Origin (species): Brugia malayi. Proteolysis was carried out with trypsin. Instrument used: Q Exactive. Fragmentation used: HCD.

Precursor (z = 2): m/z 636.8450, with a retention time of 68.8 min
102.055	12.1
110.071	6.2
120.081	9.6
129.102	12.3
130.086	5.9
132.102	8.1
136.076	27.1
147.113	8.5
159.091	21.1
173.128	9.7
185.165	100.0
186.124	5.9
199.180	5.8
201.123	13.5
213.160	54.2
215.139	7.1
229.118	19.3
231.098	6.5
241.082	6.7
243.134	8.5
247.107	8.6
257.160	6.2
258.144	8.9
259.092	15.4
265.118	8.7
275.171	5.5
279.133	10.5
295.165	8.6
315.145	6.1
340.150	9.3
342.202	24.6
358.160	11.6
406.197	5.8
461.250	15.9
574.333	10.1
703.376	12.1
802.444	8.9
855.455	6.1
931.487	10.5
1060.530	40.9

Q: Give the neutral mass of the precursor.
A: A neutral mass of 1271.675 Da follows from (m/z − 1.00728) × 2.

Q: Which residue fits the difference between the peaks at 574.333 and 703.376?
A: Difference 129.043, in line with glutamate (E) (residue mass 129.043).

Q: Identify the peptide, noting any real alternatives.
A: IVEEVEIWQK (0.99)

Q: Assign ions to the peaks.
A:
* 147.113 = y1
* 275.171 = y2
* 461.250 = y3
* 574.333 = y4
* 703.376 = y5
* 802.444 = y6
* 931.487 = y7
* 1060.530 = y8
* 213.160 = b2
* 342.202 = b3
* 129.102 = y1-H2O
* 130.086 = y1-NH3
* 257.160 = y2-H2O
* 258.144 = y2-NH3
* 185.165 = a2
* 201.123 = VE-CO internal
* 215.139 = EI-CO internal
* 229.118 = VE internal
* 231.098 = EE-CO internal
* 241.082 = EE-H2O internal
* 243.134 = EI internal
* 259.092 = EE internal
* 315.145 = WQ internal
* 340.150 = VEE-H2O internal
* 358.160 = VEE internal
* 102.055 = imm(E)
* 159.091 = imm(W)

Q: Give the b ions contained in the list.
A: b2 and b3.

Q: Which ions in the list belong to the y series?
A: y1, y2, y3, y4, y5, y6, y7 and y8.